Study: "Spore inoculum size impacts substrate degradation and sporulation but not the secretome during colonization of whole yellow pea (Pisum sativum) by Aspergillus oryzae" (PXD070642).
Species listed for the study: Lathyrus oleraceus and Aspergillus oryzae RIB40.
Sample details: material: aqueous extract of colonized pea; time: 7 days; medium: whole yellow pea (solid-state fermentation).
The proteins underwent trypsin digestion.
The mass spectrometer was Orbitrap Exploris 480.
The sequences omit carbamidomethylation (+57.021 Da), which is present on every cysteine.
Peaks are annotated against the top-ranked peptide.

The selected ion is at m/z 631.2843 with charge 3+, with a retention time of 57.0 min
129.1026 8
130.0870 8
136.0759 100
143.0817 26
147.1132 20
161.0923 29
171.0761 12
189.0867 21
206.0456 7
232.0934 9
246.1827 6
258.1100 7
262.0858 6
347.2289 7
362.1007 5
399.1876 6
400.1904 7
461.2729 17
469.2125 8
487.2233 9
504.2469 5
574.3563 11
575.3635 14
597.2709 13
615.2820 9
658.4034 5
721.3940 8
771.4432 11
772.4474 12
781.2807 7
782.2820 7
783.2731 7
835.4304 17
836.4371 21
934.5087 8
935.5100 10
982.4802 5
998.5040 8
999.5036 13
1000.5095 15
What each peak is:
147.1132  y1 +K
246.1827  y2 +V
347.2289  y3 +T
461.2729  y4 +N
574.3563  y5 +I
721.3940  y6 +M(+15.99)
835.4304  y7 +N
998.5040  y8 +Y
189.0867  b2 +ST
781.2807  b8
129.1026  y1-H2O
130.0870  y1-NH3
771.4432  y7-CH4SO
171.0761  b2-H2O
258.1100  b3-H2O
161.0923  a2
232.0934  internal SGS
262.0858  internal NM(+15.99)
362.1007  internal MDD
136.0759  imm. Y
782.2820  b8 13C
Peptide call: STSGSMDDLYNM(+15.99)INTVK, probability 99%
Mods: oxidation on M12; Chemical formula: C77H126N20O31S2; Calculated mass: 1890.8339 Da; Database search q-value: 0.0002